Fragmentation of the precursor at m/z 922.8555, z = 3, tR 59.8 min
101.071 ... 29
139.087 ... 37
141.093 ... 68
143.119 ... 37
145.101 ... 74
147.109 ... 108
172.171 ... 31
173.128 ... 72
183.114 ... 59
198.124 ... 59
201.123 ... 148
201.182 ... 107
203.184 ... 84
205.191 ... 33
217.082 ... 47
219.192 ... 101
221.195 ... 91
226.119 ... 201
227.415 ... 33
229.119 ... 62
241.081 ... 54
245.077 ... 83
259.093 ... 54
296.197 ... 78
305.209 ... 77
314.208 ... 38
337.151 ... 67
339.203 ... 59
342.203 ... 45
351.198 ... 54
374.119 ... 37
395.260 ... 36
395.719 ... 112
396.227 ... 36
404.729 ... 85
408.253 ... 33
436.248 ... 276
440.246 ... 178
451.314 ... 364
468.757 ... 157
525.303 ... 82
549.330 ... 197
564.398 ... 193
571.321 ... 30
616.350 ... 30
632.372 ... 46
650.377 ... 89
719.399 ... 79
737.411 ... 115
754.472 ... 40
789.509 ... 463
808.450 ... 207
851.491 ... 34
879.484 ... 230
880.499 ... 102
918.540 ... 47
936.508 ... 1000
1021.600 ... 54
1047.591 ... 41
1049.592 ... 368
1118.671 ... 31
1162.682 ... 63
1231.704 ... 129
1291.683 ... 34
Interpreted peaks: [(451.31, "y1"), (564.40, "y2"), (789.51, "y4"), (395.26, "y4++"), (918.54, "y5"), (1047.59, "y6"), (436.25, "b1"), (549.33, "b2"), (650.38, "b3"), (737.41, "b4"), (808.45, "b5"), (879.48, "b6"), (936.51, "b7"), (1049.59, "b8"), (1162.68, "b9"), (632.37, "b3-H2O"), (719.40, "b4-H2O"), (1231.70, "b10-H2O"), (408.25, "a1"), (851.49, "a6"), (1021.60, "a8"), (173.13, "IS-CO internal"), (198.12, "PQ-CO internal"), (201.12, "IS internal"), (217.08, "DE-CO internal"), (226.12, "PQ internal"), (241.08, "EE-H2O internal"), (245.08, "DE internal"), (259.09, "EE internal"), (339.20, "PQL internal"), (342.20, "LLD internal"), (374.12, "DEE internal"), (101.07, "imm(Q)"), (305.21, "tag ion")]
Peptide: [iTRAQ8plex]-MITSAAGIISLLDEEEPQLK[iTRAQ8plex] (highly likely, 90%)
Mods: an iTRAQ 8-plex tag on the N-terminus and an iTRAQ 8-plex tag on K20
Formula: C108[13C]14H208N28[15N]2O39S
Monoisotopic mass: 2765.5346 Da
Mass error: +3.6 ppm
Cleavages seen: 14 of 19
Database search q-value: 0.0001
From protein: 26S proteasome non-ATPase regulatory subunit 1 (PSMD1, A0A452EYN6)
Protein's organism: Capra hircus
Measured neutral mass: 2765.545 Da

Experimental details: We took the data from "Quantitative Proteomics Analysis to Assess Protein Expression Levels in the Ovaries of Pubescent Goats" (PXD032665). The sample analysed here came from Capra hircus. Protease for the digest: trypsin. The mass spectrometer used for acquisition was Q Exactive HF.